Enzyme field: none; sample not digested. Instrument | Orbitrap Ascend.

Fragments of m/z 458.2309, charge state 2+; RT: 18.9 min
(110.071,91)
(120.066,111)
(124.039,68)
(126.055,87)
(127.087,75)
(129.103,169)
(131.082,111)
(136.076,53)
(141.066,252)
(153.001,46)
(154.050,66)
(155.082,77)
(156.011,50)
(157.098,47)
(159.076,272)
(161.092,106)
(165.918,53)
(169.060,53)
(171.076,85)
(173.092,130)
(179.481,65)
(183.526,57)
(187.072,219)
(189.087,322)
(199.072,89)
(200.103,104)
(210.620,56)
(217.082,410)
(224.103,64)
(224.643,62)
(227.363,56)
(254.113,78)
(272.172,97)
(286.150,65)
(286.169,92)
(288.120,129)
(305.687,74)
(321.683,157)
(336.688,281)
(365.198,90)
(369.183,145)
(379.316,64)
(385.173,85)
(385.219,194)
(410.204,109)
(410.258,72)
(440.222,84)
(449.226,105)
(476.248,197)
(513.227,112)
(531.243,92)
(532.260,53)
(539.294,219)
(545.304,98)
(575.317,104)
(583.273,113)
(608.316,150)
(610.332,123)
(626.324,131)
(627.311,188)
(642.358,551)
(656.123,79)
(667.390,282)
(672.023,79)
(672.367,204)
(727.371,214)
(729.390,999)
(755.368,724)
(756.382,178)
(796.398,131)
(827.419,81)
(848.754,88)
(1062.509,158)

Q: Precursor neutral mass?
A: Subtract 1.00728 from the m/z and multiply the result by 2: 914.447 Da.

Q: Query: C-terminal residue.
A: Alanine [A].

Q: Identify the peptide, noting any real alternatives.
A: REVPGSEAA
Estimated probability: 95%
Close rivals: nothing close

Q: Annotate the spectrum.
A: 161.09 is y2, 531.24 is y6, 286.15 is b2, 385.22 is b3, 539.29 is b5, 626.32 is b6, 755.37 is b7, 513.23 is y6-H2O, 608.32 is b6-H2O, 369.18 is b7-H2O(2+), 727.37 is a7, 449.23 is precursor-H2O(2+)
Probably mixed in: SEAPPTNQA [z=2] - 217.08 is b2, 288.12 is b3, 385.17 is b4, 583.27 is b6, 627.31 is y6